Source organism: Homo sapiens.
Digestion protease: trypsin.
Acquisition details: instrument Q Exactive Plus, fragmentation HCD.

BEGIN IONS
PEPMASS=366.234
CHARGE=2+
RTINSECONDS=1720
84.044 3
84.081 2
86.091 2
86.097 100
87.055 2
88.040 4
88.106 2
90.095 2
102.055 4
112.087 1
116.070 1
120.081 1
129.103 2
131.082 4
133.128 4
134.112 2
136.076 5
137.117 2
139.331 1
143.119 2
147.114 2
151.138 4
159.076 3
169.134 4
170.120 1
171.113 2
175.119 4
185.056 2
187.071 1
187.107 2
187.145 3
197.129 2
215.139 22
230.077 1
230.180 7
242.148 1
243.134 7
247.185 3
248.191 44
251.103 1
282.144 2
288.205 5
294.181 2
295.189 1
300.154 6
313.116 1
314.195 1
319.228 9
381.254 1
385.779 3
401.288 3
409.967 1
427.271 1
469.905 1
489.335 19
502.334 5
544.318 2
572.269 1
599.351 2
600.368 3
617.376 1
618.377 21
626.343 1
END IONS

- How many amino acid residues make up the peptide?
  It contains 7 residues.

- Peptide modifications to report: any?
  Yes, the peptide carries a SILAC label on K7.

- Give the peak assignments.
  y1 151.14
y2 248.19
y3 319.23
y5 489.34
y6 618.38
b2 243.13
b3 300.15
y1-H2O 133.13
y1-NH3 134.11
y2-H2O 230.18
y6-H2O 600.37
b3-H2O 282.14
a2 215.14
int. GL-CO 143.12
int. EG-CO 159.08
int. GL 171.11
int. EG 187.07
int. GLA 242.15
imm(E-H2O) 84.04
imm(L/I) 86.10
imm(E) 102.06

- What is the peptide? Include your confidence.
  1. IEGLAPK(+4), probability 0.99

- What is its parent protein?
  Mitochondrial import receptor subunit TOM5 homolog (TOMM5, Q8N4H5), residues 4 to 10.

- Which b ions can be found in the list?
  b2 and b3.